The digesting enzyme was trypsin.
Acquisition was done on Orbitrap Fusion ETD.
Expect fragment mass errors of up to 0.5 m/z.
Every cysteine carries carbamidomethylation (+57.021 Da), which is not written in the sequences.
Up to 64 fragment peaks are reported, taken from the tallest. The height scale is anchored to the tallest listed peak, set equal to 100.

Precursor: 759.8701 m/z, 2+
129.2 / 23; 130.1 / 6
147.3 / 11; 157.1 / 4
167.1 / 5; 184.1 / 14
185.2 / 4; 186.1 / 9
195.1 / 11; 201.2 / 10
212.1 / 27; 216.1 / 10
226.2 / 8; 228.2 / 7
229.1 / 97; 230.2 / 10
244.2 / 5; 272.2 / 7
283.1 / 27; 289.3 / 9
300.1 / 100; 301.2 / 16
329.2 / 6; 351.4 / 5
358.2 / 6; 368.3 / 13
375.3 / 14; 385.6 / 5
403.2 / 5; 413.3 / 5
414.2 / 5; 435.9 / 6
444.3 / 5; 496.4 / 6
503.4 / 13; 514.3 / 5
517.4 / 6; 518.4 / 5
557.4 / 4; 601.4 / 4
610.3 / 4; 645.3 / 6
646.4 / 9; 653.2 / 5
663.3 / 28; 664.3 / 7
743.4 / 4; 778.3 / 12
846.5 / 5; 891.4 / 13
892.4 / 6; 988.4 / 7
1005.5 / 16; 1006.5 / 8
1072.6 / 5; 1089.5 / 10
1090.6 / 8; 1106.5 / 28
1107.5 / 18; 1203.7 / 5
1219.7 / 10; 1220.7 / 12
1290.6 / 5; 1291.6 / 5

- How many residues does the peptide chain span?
  It has 13 residues.

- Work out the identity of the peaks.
    147.3 y1
  375.3 y3
  503.4 y4
  663.3 y5
  778.3 y6
  891.4 y7
  1005.5 y8
  1106.5 y9
  1219.7 y10
  1290.6 y11
  229.1 b2
  300.1 b3
  413.3 b4
  514.3 b5
  129.2 y1-H2O
  244.2 y2-NH3
  358.2 y3-NH3
  645.3 y5-H2O
  1089.5 y9-NH3
  212.1 b2-NH3
  283.1 b3-NH3
  496.4 b5-H2O
  201.2 a2
  272.2 a3
  664.3 y5 13C
  892.4 y7 13C
  1006.5 y8 13C
  1090.6 y9-NH3 13C
  1107.5 y9 13C
  1291.6 y11 13C

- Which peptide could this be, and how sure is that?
  NNALTNLDCKNNK (99%)